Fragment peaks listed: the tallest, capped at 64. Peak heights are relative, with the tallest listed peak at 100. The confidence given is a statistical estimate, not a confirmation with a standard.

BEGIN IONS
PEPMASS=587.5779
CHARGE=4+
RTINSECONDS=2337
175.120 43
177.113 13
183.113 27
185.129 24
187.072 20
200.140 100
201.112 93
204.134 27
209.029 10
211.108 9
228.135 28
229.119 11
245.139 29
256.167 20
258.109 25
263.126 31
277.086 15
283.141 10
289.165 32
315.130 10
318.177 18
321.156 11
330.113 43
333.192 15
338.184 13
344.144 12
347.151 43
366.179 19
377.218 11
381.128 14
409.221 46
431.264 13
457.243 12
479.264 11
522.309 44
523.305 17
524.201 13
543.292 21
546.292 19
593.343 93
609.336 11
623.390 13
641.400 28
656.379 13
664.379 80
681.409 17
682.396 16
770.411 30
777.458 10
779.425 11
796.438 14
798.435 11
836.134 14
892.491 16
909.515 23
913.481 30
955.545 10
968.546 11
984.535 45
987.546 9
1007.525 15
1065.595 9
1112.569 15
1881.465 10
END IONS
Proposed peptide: NLTGRLDIAADAAGVLDHLLNGK, probability 0.90
Modifications: none
Formula: C101H171N31O33
Calculated monoisotopic mass: 2346.2656 Da
Error: +7.2 ppm
Share of listed intensity explained: 31%
Cleavages seen: 9 of 22
Stretches of unproven order: N1-L2, T3-D7, I8-A13, G14-V15, H18-L19, G22-K23
Peak assignments: 200.140 a2; 204.134 y2; 211.108 b2-NH3; 228.135 b2; 256.167 internal IAA; 258.109 internal AAD; 315.130 internal DAAG; 318.177 y3; 366.179 internal LDH; 431.264 y4; 479.264 internal LDHL; 664.379 y6-NH3; 681.409 y6; 770.411 b7; 796.438 y7; 892.491 y8-NH3; 909.515 y8; 1065.595 y10

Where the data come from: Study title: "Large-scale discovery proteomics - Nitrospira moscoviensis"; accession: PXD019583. Biological source: Nitrospira moscoviensis. Conditions of this sample: strain: M-1; genome: NZ_CP011801.1; material: cells; medium: NOB mineral salts medium with nitrite; setting: membrane bioreactor, steady state; extract: membrane protein fraction (DDM solubilised). The digest was prepared with trypsin. The instrument was Q Exactive.